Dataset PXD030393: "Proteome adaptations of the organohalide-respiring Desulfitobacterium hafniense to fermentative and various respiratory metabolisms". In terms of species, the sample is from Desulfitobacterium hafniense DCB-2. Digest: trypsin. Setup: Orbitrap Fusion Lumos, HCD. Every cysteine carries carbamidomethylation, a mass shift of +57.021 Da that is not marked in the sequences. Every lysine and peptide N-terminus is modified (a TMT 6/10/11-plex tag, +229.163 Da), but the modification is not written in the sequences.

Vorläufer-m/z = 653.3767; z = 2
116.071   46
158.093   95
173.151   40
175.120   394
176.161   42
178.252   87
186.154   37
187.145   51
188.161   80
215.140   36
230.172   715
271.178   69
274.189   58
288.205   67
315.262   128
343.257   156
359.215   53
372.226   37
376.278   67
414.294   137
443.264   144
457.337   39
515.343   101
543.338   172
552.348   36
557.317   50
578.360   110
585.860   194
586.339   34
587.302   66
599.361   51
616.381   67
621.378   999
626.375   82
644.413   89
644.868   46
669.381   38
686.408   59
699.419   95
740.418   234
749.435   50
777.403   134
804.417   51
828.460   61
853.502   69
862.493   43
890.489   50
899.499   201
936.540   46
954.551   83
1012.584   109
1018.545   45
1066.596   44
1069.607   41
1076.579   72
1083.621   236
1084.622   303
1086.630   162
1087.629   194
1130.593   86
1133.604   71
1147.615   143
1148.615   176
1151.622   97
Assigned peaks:
621.378 prec-CH4SO^2+
230.172 cleaved tag
175.120 y1
740.418 b5-CH4SO
899.499 b6-H2O
543.338 b3
343.257 b1
414.294 b2
315.262 a1
515.343 a3
158.093 y1-NH3
699.419 y6-CH4SO
954.551 b7-CH4SO
626.375 b4-CH4SO
271.178 y2-NH3
853.502 b6-CH4SO
288.205 y2
616.381 y5
828.460 y7-CH4SO
804.417 b5
644.868 prec-NH3^2+
1018.545 b7
372.226 y3-NH3
ID: LAEM(ox)NLTLR 99%
Modified residues: oxidation on M4 | Molecular formula: C53[13C]4H101N14[15N]O17S | Precursor mass error: +4.8 ppm | Matched intensity: 54% | Cleavages seen: 7 of 8 | Protein: Endolytic murein transglycosylase (mltG, B8FQB6)